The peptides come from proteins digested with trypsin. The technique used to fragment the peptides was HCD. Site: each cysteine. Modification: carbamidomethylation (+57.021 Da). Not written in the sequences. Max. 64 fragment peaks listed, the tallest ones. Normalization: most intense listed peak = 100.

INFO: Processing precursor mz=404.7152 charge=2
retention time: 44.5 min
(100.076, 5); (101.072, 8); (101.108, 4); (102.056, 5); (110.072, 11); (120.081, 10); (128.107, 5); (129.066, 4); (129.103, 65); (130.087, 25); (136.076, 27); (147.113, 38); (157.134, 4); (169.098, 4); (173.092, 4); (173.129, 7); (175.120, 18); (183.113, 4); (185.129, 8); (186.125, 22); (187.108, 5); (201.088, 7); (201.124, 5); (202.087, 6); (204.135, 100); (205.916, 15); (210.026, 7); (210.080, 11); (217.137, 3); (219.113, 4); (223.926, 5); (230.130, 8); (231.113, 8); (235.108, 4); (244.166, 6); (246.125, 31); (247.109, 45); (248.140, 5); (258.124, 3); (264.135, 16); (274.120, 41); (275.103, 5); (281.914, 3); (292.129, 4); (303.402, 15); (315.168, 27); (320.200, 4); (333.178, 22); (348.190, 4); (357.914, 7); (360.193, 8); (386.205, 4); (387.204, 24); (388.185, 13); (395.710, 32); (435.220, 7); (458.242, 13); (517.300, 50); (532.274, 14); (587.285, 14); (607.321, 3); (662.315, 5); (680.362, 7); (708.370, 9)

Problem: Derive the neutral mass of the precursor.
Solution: From (m/z − 1.00728) × 2 we get 807.416 Da.

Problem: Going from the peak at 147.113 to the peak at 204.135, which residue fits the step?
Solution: The residue matching the gap of 57.022 is glycine (G), residue mass 57.021.

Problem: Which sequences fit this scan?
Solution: QYIAEGK
Estimated confidence: 99%

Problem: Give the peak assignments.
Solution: 147.113 [y1], 204.135 [y2], 333.178 [y3], 517.300 [y5], 680.362 [y6], 292.129 [b2], 662.315 [b6], 129.103 [y1-H2O], 130.087 [y1-NH3], 186.125 [y2-H2O], 187.108 [y2-NH3], 315.168 [y3-H2O], 386.205 [y4-H2O], 274.120 [b2-H2O], 275.103 [b2-NH3], 387.204 [b3-H2O], 388.185 [b3-NH3], 458.242 [b4-H2O], 587.285 [b5-H2O], 101.072 [a1], 264.135 [a2], 395.710 [prec-H2O 2+], 157.134 [internal IA-CO], 173.092 [internal AE-CO], 185.129 [internal IA], 201.088 [internal AE], 348.190 [internal YIA], 101.108 [imm K], 102.056 [imm E], 136.076 [imm Y]